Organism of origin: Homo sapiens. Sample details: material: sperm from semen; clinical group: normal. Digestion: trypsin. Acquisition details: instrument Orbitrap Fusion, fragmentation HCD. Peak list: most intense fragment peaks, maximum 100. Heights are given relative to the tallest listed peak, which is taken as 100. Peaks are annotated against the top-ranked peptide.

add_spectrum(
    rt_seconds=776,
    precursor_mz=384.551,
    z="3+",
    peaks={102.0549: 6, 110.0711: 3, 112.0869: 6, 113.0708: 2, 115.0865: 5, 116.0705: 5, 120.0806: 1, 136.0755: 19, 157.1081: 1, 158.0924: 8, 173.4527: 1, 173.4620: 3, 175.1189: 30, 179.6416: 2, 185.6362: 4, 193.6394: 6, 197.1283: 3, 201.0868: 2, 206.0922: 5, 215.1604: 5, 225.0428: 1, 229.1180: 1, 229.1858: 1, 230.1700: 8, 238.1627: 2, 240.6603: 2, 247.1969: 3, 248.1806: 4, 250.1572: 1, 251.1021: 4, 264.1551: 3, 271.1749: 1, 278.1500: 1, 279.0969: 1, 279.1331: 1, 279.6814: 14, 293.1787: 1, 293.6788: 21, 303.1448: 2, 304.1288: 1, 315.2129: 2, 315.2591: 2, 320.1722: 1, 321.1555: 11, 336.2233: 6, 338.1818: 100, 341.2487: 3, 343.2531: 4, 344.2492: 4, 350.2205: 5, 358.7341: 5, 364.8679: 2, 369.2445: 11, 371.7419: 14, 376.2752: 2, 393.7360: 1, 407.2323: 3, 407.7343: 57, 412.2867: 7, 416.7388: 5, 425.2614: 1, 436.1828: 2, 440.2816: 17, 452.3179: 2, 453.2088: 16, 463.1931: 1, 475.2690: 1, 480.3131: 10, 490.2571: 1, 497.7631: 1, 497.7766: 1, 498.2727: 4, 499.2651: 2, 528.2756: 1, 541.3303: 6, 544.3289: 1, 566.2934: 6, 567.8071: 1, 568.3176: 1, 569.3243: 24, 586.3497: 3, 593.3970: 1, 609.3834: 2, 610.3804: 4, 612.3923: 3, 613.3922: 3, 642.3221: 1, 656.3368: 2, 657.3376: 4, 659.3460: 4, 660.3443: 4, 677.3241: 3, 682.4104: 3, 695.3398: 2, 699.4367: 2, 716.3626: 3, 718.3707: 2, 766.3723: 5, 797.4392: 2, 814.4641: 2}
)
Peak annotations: {"175.1189": "y_1 +R", "338.1818": "y_2 +Y", "453.2088": "y_3 +D", "566.2934": "y_4 +L", "695.3398": "y_5 +E", "766.3723": "y_6 +A", "193.6394": "b_1 2+ +(+229.16)-R", "586.3497": "b_3 +AE", "293.6788": "b_3 2+", "699.4367": "b_4 +L", "350.2205": "b_4 2+", "814.4641": "b_5 +D", "407.7343": "b_5 2+", "157.1081": "y_1-H2O", "158.0924": "y_1-NH3", "320.1722": "y_2-H2O", "321.1555": "y_2-NH3", "436.1828": "y_3-NH3", "677.3241": "y_5-H2O", "440.2816": "b_2-NH3", "569.3243": "b_3-NH3", "682.4104": "b_4-NH3", "797.4392": "b_5-NH3", "201.0868": "int(AE)", "229.1180": "int(LD)", "251.1021": "int(DY-CO)", "279.0969": "int(DY)", "102.0549": "E immonium", "112.0869": "R-NH3 immonium", "136.0755": "Y immonium", "230.1700": "intact tag"}
Candidate: (+229.16)-RAELDYR (confident)
Calculated monoisotopic mass: 1150.6298 Da
Share of listed intensity explained: 63%
Bond coverage: 6 of 6
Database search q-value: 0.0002
Species: Homo sapiens
Residues the ladder does not order: none